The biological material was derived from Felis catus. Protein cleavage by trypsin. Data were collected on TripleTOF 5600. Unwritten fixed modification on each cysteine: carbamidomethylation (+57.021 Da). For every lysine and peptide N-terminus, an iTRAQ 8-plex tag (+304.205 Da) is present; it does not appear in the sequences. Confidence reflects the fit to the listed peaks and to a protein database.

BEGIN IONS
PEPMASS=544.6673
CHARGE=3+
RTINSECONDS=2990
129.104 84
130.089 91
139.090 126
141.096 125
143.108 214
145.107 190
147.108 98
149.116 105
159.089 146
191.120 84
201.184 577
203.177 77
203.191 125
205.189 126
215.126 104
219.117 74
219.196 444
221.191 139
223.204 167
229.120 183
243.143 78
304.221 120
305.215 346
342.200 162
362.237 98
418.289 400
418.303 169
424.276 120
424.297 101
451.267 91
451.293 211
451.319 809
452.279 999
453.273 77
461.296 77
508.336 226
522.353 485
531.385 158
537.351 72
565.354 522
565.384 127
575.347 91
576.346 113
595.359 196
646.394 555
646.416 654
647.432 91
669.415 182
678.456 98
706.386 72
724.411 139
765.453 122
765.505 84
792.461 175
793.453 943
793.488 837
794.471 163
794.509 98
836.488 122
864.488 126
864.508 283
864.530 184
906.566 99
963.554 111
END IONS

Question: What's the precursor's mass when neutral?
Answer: A neutral mass of 1630.980 Da follows from (m/z − 1.00728) × 3.

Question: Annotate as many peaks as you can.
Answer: {"y1": 451.319, "y2": 522.353, "y3": 669.415, "b1": 452.279, "b2": 565.354, "b3": 678.456, "b4": 793.488, "b5": 864.508, "int. LLD": 342.200}

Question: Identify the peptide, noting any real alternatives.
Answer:
1. FLLDAVFAK	99%

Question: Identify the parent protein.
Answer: Ubiquitin carboxyl-terminal hydrolase 47 (USP47, A0ABI7XNR2), residues 1141 to 1149.

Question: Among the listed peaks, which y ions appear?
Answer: y1, y2 and y3.